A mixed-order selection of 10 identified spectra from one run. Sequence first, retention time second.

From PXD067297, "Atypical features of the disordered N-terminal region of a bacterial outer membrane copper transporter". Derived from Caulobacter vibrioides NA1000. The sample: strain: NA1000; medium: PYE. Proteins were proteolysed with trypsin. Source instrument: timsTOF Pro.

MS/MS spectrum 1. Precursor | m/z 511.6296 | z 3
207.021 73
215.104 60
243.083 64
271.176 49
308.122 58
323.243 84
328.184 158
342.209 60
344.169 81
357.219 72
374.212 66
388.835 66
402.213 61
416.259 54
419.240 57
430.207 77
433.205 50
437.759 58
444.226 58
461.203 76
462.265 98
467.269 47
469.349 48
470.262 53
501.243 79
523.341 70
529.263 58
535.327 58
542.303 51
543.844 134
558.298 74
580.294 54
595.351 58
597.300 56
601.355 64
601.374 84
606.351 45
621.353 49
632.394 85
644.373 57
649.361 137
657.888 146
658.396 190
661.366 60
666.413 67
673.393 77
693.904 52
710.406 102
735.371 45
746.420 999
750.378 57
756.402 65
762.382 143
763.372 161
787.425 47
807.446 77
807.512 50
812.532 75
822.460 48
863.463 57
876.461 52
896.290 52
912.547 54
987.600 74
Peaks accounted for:
ion	m/z
y5+	535.327
y7+ +GG	649.361
y8+ +P	746.420
y9++ +K	437.759
y10+ +L	987.600
y11++ +V	543.844
y12++ +D	601.355
y13++ +I	657.888
b14++	693.904
b9-H2O++	462.265
internal-PGGAF	430.207
Proposed sequence: FAIDVLKPGGAFVAK
Probability correct: 99%
RT (min): 44.2

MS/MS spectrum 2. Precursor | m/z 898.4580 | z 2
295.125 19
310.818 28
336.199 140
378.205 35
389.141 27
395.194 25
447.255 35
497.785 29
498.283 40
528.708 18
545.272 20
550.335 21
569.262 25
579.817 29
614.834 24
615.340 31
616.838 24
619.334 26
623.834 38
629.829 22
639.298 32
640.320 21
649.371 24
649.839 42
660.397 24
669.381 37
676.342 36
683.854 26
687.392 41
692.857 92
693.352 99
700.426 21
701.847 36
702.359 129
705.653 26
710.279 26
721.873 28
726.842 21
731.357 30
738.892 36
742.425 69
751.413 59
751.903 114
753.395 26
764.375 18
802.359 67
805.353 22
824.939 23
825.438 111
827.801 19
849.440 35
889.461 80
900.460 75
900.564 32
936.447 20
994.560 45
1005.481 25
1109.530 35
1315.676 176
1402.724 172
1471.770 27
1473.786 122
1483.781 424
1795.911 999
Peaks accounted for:
ion	m/z
y2+ +FE	295.125
y6+	639.298
y7+ +Y	802.359
y10+ +GLH	1109.530
b3+ +VHV	336.199
b5+ +LT	550.335
b6+ +H	687.392
b9+ +GLH	994.560
b9++	497.785
b11++ +YA	614.834
b12+ +S	1315.676
b13+ +S	1402.724
b14++ +V	751.413
b15++ +F	824.939
b6-H2O+	669.381
b13-H2O++	692.857
b14-H2O+	1483.781
precursor-H2O++	889.461
precursor+	1795.911
b11++ M+1	615.340
Proposed sequence: VHVLTHGLHYASSVFE
Probability correct: 99%
RT (min): 31.1

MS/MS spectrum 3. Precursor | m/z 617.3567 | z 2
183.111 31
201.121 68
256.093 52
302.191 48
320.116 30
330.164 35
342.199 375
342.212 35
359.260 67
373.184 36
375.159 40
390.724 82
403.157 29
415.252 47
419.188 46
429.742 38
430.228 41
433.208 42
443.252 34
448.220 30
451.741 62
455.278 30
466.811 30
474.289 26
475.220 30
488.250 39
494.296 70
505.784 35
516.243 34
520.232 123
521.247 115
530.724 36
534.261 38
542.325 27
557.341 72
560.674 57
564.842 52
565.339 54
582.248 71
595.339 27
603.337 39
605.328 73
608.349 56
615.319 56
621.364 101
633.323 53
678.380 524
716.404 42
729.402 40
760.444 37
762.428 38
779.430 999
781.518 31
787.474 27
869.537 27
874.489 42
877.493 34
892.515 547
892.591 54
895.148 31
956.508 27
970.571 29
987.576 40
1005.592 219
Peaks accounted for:
ion	m/z
y3+ +VIK	359.260
y4+ +D	474.289
y5+ +F	621.364
y6+ +G	678.380
y7+ +T	779.430
y8+ +L	892.515
y9+ +L	1005.592
b3+ +DLL	342.199
b4+ +L	455.278
y5-H2O+	603.337
y8-H2O+	874.489
y9-H2O+	987.576
y9-H2O++	494.296
b6-H2O+	595.339
b9-H2O+	956.508
a2+	201.121
precursor-H2O++	608.349
internal-GFDV	419.188
Proposed sequence: DLLLTGFDVIK
Probability correct: 99%
RT (min): 54.9

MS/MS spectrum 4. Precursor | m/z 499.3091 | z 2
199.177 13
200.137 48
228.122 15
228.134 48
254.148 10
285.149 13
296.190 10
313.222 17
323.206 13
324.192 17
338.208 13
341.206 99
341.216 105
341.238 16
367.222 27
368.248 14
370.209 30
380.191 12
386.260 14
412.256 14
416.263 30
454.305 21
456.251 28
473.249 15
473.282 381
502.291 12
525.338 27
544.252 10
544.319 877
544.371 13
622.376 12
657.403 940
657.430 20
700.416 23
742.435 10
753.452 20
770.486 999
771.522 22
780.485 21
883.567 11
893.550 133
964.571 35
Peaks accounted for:
ion	m/z
y4+	416.263
y5+ +G	473.282
y6+ +A	544.319
y7+ +L	657.403
y8+ +L	770.486
y9+ +I	883.567
b2+ +NI	228.134
b3+ +L	341.216
b4+ +L	454.305
b5+ +A	525.338
y5-NH3+	456.251
y8-NH3+	753.452
b3-H2O+	323.206
b3-NH3+	324.192
a2+	200.137
a3+	313.222
Proposed sequence: NILLAGGAIR
Probability correct: 99%
RT (min): 34.9

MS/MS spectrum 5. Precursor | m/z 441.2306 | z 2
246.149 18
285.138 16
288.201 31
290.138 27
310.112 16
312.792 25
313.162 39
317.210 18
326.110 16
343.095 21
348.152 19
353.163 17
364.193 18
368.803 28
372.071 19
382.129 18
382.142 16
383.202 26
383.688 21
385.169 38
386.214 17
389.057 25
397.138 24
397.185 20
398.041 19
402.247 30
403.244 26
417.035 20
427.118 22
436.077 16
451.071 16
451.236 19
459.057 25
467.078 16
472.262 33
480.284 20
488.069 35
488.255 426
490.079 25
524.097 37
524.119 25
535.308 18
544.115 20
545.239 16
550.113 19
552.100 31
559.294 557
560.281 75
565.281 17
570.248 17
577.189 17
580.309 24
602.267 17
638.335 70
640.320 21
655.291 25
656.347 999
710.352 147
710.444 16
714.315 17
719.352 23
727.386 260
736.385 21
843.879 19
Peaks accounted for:
ion	m/z
y6+	488.255
y7+ +A	559.294
y8+ +P	656.347
y9+ +A	727.386
y9++	364.193
b6+	451.236
b8+ +GG	565.281
y9-NH3+	710.352
Proposed sequence: GPAPAGGGAAR
Probability correct: 99%
RT (min): 12.3

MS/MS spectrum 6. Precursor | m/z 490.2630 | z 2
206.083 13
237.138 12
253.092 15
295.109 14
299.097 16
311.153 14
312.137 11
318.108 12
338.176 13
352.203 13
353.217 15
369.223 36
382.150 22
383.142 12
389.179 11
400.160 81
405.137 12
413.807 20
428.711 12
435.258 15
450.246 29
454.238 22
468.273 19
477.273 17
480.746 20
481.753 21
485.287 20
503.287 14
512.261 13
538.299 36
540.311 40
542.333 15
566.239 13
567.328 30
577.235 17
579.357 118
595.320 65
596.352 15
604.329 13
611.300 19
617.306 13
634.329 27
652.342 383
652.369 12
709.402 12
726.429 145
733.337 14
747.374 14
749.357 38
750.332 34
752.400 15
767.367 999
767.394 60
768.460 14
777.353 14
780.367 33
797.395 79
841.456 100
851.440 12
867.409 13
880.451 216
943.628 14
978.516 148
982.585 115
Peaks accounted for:
ion	m/z
y4+	538.299
y5+ +G	595.320
y6+ +G	652.342
y7+ +D	767.367
y8+ +L	880.451
y6-H2O+	634.329
y7-H2O+	749.357
precursor-NH3++	481.753
Proposed sequence: VLDGGSLYR
Probability correct: 99%
RT (min): 24.7

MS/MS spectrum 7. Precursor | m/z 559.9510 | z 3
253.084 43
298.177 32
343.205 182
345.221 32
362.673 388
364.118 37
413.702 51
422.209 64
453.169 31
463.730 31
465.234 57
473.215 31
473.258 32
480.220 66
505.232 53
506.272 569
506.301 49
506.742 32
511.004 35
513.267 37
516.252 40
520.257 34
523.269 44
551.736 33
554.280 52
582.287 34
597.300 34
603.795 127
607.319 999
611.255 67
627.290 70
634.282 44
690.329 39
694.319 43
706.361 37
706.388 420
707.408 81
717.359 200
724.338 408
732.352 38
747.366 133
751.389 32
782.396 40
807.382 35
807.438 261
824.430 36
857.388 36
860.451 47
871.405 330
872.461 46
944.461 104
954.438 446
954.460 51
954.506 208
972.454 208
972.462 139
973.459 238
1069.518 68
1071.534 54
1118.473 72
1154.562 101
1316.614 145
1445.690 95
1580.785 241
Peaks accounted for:
ion	m/z
y3+ +APR	343.205
y4+ +Y	506.272
y5+ +T	607.319
y6+ +V	706.388
y7+ +T	807.438
y8+ +F	954.506
y9+ +D	1069.518
y10++ +H	603.795
y12++ +VQ	717.359
y13+ +F	1580.785
b6+	724.338
b6++	362.673
b7+ +F	871.405
b8+ +T	972.454
b9+ +V	1071.534
y11-H2O+	1316.614
b8-H2O+	954.438
b10-H2O+	1154.562
a8+	944.461
precursor-NH3+++	554.280
internal-TVTY	465.234
internal-VQHD	480.220
b8+ M+1	973.459
Proposed sequence: PFVQHDFTVTYAPR
Probability correct: 99%
RT (min): 31.3

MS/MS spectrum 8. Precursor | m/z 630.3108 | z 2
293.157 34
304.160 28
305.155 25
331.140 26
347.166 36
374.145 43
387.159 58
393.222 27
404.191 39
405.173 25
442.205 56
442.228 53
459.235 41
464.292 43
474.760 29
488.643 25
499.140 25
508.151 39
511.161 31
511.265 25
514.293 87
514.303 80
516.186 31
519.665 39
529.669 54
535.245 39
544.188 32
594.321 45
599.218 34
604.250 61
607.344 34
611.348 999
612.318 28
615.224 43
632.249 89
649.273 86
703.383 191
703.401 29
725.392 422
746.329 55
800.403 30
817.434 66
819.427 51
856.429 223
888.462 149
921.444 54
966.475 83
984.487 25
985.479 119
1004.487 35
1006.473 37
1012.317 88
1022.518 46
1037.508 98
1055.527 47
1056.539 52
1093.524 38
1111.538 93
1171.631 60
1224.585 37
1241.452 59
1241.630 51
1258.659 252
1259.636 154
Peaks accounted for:
ion	m/z
y2+ +RE	304.160
y5+ +PPI	611.348
y6+ +N	725.392
y7+ +M	856.429
y8+ +Q	984.487
y9+ +A	1055.527
b4+	404.191
b6+ +MN	649.273
b7+ +P	746.329
y5-NH3+	594.321
y8-H2O+	966.475
y9-H2O+	1037.508
b6-NH3+	632.249
internal-AQM	331.140
internal-QMN	374.145
y9+ M+1	1056.539
Proposed sequence: GFAQMNPPIRE
Probability correct: 99%
RT (min): 30.1

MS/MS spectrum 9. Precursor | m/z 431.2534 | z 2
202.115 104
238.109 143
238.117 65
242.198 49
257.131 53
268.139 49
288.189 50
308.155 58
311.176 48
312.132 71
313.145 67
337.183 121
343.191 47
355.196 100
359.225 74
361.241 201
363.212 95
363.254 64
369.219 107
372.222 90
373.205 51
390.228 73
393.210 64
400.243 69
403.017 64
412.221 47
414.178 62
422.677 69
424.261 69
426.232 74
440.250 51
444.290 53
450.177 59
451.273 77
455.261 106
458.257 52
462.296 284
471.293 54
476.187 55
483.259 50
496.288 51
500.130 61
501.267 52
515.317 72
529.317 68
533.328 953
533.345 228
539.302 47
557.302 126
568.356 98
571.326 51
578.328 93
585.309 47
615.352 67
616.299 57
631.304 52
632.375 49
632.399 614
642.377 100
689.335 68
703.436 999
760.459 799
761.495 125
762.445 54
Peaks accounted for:
ion	m/z
y3+ +TLK	361.241
y4+ +T	462.296
y5+ +A	533.328
y6+ +V	632.399
y7+ +A	703.436
y8+ +G	760.459
b6+	501.267
y5-H2O+	515.317
y8-NH3++	372.222
b4-H2O+	311.176
b6-H2O+	483.259
a3+	202.115
Proposed sequence: TGAVATTLK
Probability correct: 99%
RT (min): 19.1

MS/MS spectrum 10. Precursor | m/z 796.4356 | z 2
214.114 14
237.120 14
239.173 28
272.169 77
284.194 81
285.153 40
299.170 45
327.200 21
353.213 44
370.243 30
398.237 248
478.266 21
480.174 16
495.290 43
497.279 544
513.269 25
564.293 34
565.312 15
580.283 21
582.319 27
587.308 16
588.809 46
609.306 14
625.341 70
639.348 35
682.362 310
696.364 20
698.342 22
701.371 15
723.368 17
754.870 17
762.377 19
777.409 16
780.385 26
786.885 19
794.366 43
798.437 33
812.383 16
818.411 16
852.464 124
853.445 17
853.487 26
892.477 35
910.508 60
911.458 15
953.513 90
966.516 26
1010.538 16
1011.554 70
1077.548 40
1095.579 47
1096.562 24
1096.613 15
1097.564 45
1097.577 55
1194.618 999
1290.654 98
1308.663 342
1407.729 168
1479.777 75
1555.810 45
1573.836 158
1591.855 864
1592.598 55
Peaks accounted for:
ion	m/z
y2+ +PR	272.169
y5+ +PGA	497.279
y6+ +Q	625.341
y7+ +G	682.362
y9+ +GL	852.464
y10+ +T	953.513
y11+ +G	1010.538
y12+ +S	1097.564
y13+ +P	1194.618
y14+ +N	1308.663
y15+ +V	1407.729
b3+ +LAV	284.194
b4+ +N	398.237
b5+ +P	495.290
b6+ +S	582.319
b7+ +G	639.348
b10+ +TGL	910.508
b12+ +GQ	1095.579
y13-H2O++	588.809
y14-H2O+	1290.654
b5-NH3+	478.266
b8-NH3+	723.368
b9-NH3+	780.385
b10-H2O+	892.477
b12-H2O+	1077.548
a4+	370.243
precursor+	1591.855
internal-AVN	285.153
internal-LGQ	299.170
Proposed sequence: LAVNPSGTGLGQPGAPR
Probability correct: 99%
RT (min): 26.8